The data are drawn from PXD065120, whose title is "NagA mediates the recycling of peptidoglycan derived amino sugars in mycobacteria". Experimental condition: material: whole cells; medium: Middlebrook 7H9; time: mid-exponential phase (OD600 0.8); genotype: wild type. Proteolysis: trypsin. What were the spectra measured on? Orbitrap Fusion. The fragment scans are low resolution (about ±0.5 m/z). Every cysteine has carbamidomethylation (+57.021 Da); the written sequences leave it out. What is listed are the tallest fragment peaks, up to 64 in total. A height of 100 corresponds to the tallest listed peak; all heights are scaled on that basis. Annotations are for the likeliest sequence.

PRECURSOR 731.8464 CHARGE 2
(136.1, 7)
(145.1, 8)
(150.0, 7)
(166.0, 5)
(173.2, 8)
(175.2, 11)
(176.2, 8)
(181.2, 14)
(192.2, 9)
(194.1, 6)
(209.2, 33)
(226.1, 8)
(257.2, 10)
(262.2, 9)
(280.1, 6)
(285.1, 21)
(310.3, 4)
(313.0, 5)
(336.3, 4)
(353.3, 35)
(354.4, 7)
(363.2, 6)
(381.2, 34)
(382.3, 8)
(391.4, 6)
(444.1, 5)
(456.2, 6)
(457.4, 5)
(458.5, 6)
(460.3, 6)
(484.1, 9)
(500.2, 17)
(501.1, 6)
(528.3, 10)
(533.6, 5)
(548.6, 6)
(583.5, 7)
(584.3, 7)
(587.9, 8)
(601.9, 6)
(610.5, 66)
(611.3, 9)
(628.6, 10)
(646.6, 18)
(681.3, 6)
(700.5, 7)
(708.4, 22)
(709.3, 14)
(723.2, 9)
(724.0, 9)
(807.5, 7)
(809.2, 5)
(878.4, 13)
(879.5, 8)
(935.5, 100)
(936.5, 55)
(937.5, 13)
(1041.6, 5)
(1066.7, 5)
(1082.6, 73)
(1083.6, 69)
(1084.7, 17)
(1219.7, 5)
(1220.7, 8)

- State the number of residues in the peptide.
  Its length is 14 residues.

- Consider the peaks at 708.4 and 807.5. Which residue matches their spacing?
  Measured gap 99.1 versus residue mass 99.1: a match to valine (V).

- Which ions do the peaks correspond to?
  m/z 175.2: y1 +R
m/z 708.4: y6
m/z 807.5: y7 +V
m/z 878.4: y8 +A
m/z 935.5: y9 +G
m/z 1082.6: y10 +F
m/z 1219.7: y11 +H
m/z 610.5: y11²⁺
m/z 681.3: y13²⁺ +AA
m/z 173.2: b2 +TA
m/z 381.2: b4 +AH
m/z 528.3: b5 +F
m/z 460.3: y4-NH3
m/z 226.1: b3-H2O
m/z 145.1: a2
m/z 353.3: a4
m/z 723.2: precursor-H2O²⁺
m/z 382.3: b4 isotope
m/z 879.5: y8 isotope
m/z 936.5: y9 isotope

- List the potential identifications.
  TAAHFGAVCANSTR (99%)